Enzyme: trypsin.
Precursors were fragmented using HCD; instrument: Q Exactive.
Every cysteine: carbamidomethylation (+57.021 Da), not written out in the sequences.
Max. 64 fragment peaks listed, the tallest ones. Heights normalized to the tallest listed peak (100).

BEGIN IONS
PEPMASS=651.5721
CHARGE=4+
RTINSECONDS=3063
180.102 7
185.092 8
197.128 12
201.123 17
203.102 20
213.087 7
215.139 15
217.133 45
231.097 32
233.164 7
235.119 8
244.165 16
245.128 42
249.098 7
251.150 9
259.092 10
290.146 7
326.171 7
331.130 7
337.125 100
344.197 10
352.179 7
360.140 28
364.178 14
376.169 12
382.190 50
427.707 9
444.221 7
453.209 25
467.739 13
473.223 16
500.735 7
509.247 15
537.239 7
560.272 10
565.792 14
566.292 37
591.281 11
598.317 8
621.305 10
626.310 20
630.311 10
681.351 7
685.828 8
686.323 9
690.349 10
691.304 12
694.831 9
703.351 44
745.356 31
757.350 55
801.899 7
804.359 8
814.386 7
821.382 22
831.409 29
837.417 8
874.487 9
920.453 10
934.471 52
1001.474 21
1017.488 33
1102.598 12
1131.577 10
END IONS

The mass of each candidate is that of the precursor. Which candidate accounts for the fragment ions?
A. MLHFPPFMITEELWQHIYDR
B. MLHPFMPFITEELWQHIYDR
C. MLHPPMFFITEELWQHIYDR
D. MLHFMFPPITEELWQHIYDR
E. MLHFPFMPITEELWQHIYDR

Option: B; peptide: MLHPFMPFITEELWQHIYDR. Counting the matched b and y ions gives 18 for A, 20 for B, 18 for C, 17 for D and 18 for E.

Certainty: near certain, 99%
Identified fragments:
b6: 757.35
b3: 382.19
y5: 703.35
b2: 245.13
y4: 566.29
y7: 1017.49
TE internal: 231.10
y11²⁺: 745.36
y6: 831.41
TEE internal: 360.14
y3: 453.21
b8: 1001.47
TE-CO internal: 203.10
b5: 626.31
PFMP internal: 473.22
IT internal: 215.14
y7²⁺: 509.25
b3-H2O: 364.18
y8²⁺: 565.79
IT-H2O internal: 197.13
PFM internal: 376.17
y9²⁺: 630.31
y9-H2O²⁺: 621.31
EE internal: 259.09
y5-NH3: 686.32
b7²⁺: 427.71
LH internal: 251.15
y10²⁺: 694.83
y10-H2O²⁺: 685.83
a5: 598.32
y5³⁺: 235.12
TE-H2O internal: 213.09
y5²⁺: 352.18
y7-NH3²⁺: 500.74
y12²⁺: 801.90
y2: 290.15
y6-NH3: 814.39
Apparently also in the isolation window: LM(ox)EFLGNVVPFVSEMPK, 3+, precursor 651.67. Ions: y2 244.17, b4 537.24, y5 591.28, y6 690.35, b7 821.38, y7 837.42, b8 920.45, y8 934.47